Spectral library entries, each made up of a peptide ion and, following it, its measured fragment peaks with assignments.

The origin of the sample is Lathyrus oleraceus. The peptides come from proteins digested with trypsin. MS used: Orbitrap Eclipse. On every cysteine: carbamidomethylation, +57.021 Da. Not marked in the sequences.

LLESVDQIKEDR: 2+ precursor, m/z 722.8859
120.081: 8
129.102: 20
136.076: 22
147.113: 9
148.880: 5
175.119: 37 y1
186.124: 13
199.072: 7
199.181: 100 a2
214.118: 12
215.139: 7 int(LE-CO)
227.176: 51 b2
243.134: 11 int(LE)
244.093: 7 int(DQ)
245.077: 8 int(ED)
249.161: 5
285.157: 6
290.146: 25 y2
298.140: 5
312.157: 6 int(LES-H2O)
330.168: 5 int(LES)
356.219: 14 b3
399.200: 7
411.224: 8
419.190: 18 y3
425.241: 14 b4-H2O
436.736: 7
443.251: 9 b4
452.231: 14 y7++
501.766: 9 y8++
510.257: 11
541.311: 5
545.282: 39 y9++
547.286: 38 y4
600.798: 35 y10-H2O++
609.804: 68 y10++
657.343: 11 b6
660.368: 24 y5
666.346: 50 y11++
690.847: 10
705.358: 5
713.874: 14
771.400: 8 y6-NH3
785.408: 6 b7
788.429: 47 y6
800.402: 7
801.428: 7
818.407: 65
872.461: 15
885.433: 5
886.433: 10 y7-NH3
903.455: 97 y7
917.470: 14
955.495: 6
1002.525: 36 y8
1019.494: 13
1044.499: 6
1072.533: 7 y9-NH3
1089.556: 91 y9
1182.563: 5
1200.587: 18 y10-H2O
1218.599: 89 y10
1270.661: 6 b11
1331.677: 6 y11
Assignment confidence: 0.99

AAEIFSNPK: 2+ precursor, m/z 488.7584
84.044: 9 imm(E-H2O)
84.081: 3 imm(K-NH3)
86.096: 8 imm(L/I)
87.055: 2 imm(N)
87.091: 1
102.055: 13 imm(E)
115.086: 61 a2
120.081: 21 imm(F)
129.066: 2
129.102: 4 y1-H2O
130.050: 2
130.086: 2 y1-NH3
136.076: 2
143.081: 43 b2
147.113: 4 y1
155.081: 2
159.113: 2
173.092: 7 int(AE-CO)
197.128: 17
201.087: 10 int(AE)
215.139: 15 int(EI-CO)
216.098: 3
225.123: 2 int(EI-H2O)
226.155: 8 y2-H2O
233.165: 4 int(IF-CO)
235.108: 1 int(FS)
243.134: 4 int(EI)
244.132: 3 a3
244.166: 49 y2
261.160: 3 int(IF)
272.124: 30 b3
296.161: 3 int(AEI-H2O)
296.658: 11 y5++
313.188: 2
314.171: 2 int(AEI)
331.141: 2 int(FSN-H2O)
341.182: 7 y3-NH3
349.151: 3 int(FSN)
353.201: 2 y6++
357.214: 3 a4
358.209: 13 y3
372.191: 3 int(EIF-H2O)
385.209: 2 b4
390.203: 2 int(EIF)
393.177: 2
410.204: 3
411.187: 2
428.214: 6 y4-NH3
444.226: 3
445.241: 41 y4
458.233: 2
462.235: 2 int(IFSN)
557.272: 2
573.268: 2
574.298: 4 y5-H2O
575.283: 2 y5-NH3
592.309: 100 y5
648.336: 2
705.393: 55 y6
761.413: 3
790.422: 1
816.424: 9 y7-H2O
834.435: 35 y7
905.472: 5 y8
Assignment confidence: 0.99

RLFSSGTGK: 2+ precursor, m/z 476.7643
84.044: 13
84.080: 71 imm(K-NH3)
86.096: 26 imm(L/I)
87.055: 9
88.039: 8
98.023: 5
102.054: 5
110.071: 9
120.080: 15 imm(F)
129.102: 100 y1-H2O
130.086: 40 y1-NH3
136.075: 20
143.117: 10
147.112: 43 y1
158.092: 5
173.128: 6
175.119: 27
185.164: 6
186.123: 17 y2-H2O
187.107: 8 y2-NH3
204.134: 45 y2
240.134: 8
244.166: 6
254.087: 5
305.182: 9 y3
312.179: 8
352.200: 6
363.708: 11
370.144: 12
417.260: 9 b3
420.248: 4
431.204: 19
437.249: 6
445.745: 5
449.223: 7
454.751: 6
458.752: 22
459.242: 5
467.757: 38 p-H2O++
468.251: 19 p-NH3++
504.292: 8 b4
536.267: 5 y6
563.328: 5 a5
566.293: 7
576.315: 6
588.347: 5
591.324: 12 b5
620.353: 8 a6
648.346: 29 b6
653.271: 5
683.336: 7 y7
695.336: 19
704.375: 7
705.374: 13
721.400: 31 a7
731.385: 9 b7-H2O
749.395: 21 b7
762.395: 6
778.420: 17 a8
788.404: 6 b8-H2O
803.278: 5
806.416: 32 b8
823.444: 6
824.426: 17
Assignment confidence: 0.99